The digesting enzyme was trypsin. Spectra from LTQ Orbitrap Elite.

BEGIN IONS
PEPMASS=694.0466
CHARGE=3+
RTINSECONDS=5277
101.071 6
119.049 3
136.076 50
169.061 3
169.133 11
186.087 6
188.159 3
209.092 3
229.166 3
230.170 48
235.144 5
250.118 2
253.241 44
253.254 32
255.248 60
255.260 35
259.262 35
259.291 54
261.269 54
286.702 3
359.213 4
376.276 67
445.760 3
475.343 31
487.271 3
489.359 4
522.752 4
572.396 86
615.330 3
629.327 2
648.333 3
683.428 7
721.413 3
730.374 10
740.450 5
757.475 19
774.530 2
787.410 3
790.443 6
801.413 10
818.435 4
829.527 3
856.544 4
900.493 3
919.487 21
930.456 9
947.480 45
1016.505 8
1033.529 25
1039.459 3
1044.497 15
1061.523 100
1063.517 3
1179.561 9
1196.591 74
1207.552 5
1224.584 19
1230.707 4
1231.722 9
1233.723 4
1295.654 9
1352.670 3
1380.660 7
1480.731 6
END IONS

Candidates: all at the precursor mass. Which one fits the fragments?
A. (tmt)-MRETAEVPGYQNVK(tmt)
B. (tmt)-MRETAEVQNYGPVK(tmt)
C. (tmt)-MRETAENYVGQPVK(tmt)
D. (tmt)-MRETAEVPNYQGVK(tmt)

C = (tmt)-MRETAENYVGQPVK(tmt). Totals of matched b and y ions: 4 for A, 6 for B, 10 for C and 5 for D.

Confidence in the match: 0.99
Explained peaks: Q immonium (101.071) | Y immonium (136.076) | int(GQ) (186.087) | tag ion (230.170) | y3(2+) (286.702) | y1 (376.276) | y2 (475.343) | b7-NH3(2+) (522.752) | y3 (572.396) | b3-NH3 (629.327) | y4-NH3 (683.428) | b4-NH3 (730.374) | y5-NH3 (740.450) | y5 (757.475) | a5 (790.443) | b5-NH3 (801.413) | b5 (818.435) | y6 (856.544) | a6 (919.487) | b6-NH3 (930.456) | b6 (947.480) | a7 (1033.529) | b7-NH3 (1044.497) | b7 (1061.523) | a8 (1196.591) | b8-NH3 (1207.552) | b8 (1224.584)